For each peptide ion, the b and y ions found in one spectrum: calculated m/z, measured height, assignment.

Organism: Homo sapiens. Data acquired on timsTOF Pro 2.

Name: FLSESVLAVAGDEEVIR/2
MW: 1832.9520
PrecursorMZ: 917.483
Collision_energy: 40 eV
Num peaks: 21
261.160 100 b2
348.192 65 b3
477.234 32 b4
516.314 20 y4
564.266 23 b5
645.357 36 y5
663.335 59 b6
760.384 88 y6
776.419 56 b7
817.405 91 y7
847.456 55 b8
888.442 88 y8
946.524 72 b9
987.511 32 y9
1017.562 63 b10
1058.548 62 y10
1074.583 8 b11
1171.632 47 y11
1270.700 9 y12
1357.732 75 y13
1573.807 33 y15

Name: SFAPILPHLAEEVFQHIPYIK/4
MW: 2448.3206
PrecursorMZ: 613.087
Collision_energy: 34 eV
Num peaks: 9
385.732 85 y6^2
423.260 61 y3
520.313 85 y4
633.397 14 y5
737.390 100 y12^2
770.456 52 y6
910.988 78 y15^2
967.530 86 y16^2
1402.737 49 y11

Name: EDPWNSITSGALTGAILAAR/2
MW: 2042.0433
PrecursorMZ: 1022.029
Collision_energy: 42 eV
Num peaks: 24
246.156 93 y2
317.193 64 y3
430.277 49 y4
528.209 16 b4
543.361 17 y5
614.398 63 y6
642.252 79 b5
671.420 100 y7
729.284 34 b6
772.468 56 y8
842.368 68 b7
885.552 64 y9
943.416 54 b8
956.589 44 y10
1013.610 50 y11
1030.448 50 b9
1100.642 50 y12
1158.506 66 b11
1201.690 30 y13
1271.590 46 b12
1314.774 57 y14
1372.638 23 b13
1429.659 19 b14
1515.849 37 y16

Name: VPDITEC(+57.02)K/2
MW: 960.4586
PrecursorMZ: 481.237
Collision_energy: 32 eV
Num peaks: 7
307.143 100 y2
312.155 73 b3
436.186 27 y3
537.234 34 y4
650.318 20 y5
765.345 52 y6
862.398 38 y7

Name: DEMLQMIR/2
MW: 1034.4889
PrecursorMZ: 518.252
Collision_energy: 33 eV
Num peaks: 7
245.077 64 b2
376.117 39 b3
419.243 52 y3
489.201 50 b4
547.302 100 y4
660.386 79 y5
791.427 27 y6

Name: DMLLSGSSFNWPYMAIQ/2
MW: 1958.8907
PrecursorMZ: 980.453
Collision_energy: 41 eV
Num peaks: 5
331.198 100 y3
473.243 58 b4
722.354 32 y6
1238.551 53 b11
1498.667 31 b13

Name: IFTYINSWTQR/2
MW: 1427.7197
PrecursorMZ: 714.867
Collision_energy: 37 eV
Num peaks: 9
303.178 100 y2
362.207 78 b3
525.271 24 b4
590.305 44 y4
677.337 38 y5
791.379 68 y6
904.464 52 y7
1067.527 43 y8
1168.575 52 y9